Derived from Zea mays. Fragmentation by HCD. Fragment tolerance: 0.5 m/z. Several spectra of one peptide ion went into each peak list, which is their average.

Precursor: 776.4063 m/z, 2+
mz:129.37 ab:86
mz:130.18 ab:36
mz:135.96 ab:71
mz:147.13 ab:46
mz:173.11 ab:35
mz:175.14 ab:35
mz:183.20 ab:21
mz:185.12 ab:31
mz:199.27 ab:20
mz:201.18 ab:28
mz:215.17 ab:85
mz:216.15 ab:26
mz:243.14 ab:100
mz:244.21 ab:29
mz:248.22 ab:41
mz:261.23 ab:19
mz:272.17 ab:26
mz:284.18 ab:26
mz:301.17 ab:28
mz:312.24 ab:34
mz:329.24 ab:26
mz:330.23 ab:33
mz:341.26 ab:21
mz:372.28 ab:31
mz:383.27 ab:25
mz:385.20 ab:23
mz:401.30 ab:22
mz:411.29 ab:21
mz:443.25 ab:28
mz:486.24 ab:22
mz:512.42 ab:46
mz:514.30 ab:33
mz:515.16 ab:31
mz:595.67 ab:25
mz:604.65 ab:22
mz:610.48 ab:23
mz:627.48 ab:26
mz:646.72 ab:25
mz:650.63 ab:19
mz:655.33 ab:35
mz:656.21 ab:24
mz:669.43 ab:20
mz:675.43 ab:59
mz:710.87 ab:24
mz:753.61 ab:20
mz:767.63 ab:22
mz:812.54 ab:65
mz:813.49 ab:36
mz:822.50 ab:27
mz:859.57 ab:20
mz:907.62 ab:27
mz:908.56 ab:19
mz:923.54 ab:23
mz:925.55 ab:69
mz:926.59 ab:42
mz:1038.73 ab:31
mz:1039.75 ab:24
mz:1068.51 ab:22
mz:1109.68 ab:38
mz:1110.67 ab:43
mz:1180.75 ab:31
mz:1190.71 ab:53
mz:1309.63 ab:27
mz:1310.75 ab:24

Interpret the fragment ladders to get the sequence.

At charge 2+, a precursor m/z of 776.4063 gives a neutral mass of 1550.798 Da.

y ladder from the C-terminus, baseline water + proton = 19.018:
y1 147.13: +128.11 = K/Q
y2 248.22: +101.09 = T
y3 411.29: +163.07 = Y
y4 512.42: +101.13 = T
y5 675.43: +163.01 = Y
y6 812.54: +137.11 = H
y7 925.55: +113.01 = L/I
y8 1038.73: +113.18 = L/I
y9 1109.68: +70.95 = A
y10 1180.75: +71.07 = A
y11 1309.63: +128.88 = E
MH+ exceeds the last y ion by 242.18, corresponding to a gap that may be E + L/I, or K/Q + N (this step gives no order)

b series | from N-terminus | start H+ (1.007):
b2 243.14: +242.13 = a gap that may be E + L/I, or K/Q + N (this step gives no order)
b3 372.28: +129.14 = E
b4 443.25: +70.97 = A
b5 514.30: +71.05 = A
b6 627.48: +113.18 = L/I

These steps get as far as <242.13>EAALLHYTYT(K/Q), leaving the gaps open. Mass does not tell L from I, so L stands for either.

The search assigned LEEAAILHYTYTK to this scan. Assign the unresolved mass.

242.13 = LE (calculated 242.127)
The peptide's calculated mass is 1550.798 Da.

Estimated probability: 0.99
Peak annotations: b2+ (243.14), a2+ (215.17), imm Y (135.96), y7+ (925.55), y6+ (812.54), y5+ (675.43), y4+ (512.42), y1+ (147.13), y7+ isotope (926.59), y2+ (248.22), y9+ (1109.68), y6+ isotope (813.49), y11++ (655.33), b5+ (514.30), y8+ (1038.73), b3+ (372.28), y10+ (1180.75), b4+ (443.25), y7-H2O+ (907.62), y11+ (1309.63), b6+ (627.48), y8+ isotope (1039.75), y11+ isotope (1310.75), parent-H2O++ (767.63), a5+ (486.24), y3+ (411.29), b8-H2O+ (859.57)